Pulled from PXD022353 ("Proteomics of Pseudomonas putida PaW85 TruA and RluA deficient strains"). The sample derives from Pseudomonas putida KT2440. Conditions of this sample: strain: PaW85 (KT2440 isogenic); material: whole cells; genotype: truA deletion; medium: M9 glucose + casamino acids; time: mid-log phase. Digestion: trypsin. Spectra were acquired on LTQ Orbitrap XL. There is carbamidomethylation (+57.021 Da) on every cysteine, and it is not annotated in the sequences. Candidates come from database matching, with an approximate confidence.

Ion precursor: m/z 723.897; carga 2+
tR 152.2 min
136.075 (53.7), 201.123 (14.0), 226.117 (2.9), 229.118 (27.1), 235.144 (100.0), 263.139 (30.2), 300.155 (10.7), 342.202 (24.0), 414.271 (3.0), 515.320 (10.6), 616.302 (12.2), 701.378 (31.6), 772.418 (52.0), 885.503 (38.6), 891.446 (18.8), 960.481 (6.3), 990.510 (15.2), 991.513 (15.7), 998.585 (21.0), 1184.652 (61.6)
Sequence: YVGELLAGETGPLK (confidence 99%)
Modified residues: none | Formula: C66H107N15O21 | Bond coverage: 7 of 13 | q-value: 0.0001 | From protein: Fructose-1,6-bisphosphatase class 1 (fbp, Q88CY9) | Residues: 225-238 | Protein's organism: Pseudomonas putida | Order not shown by the fragments: Y1-V2, G3-E4, G8-E9, G11-K14
Assignments:
ion	m/z
Y immonium	136.075
a2	235.144
b2	263.139
internal GEL	300.155
y4	414.271
y5	515.320
y7	701.378
y8	772.418
y9	885.503
y10	998.585
y12	1184.652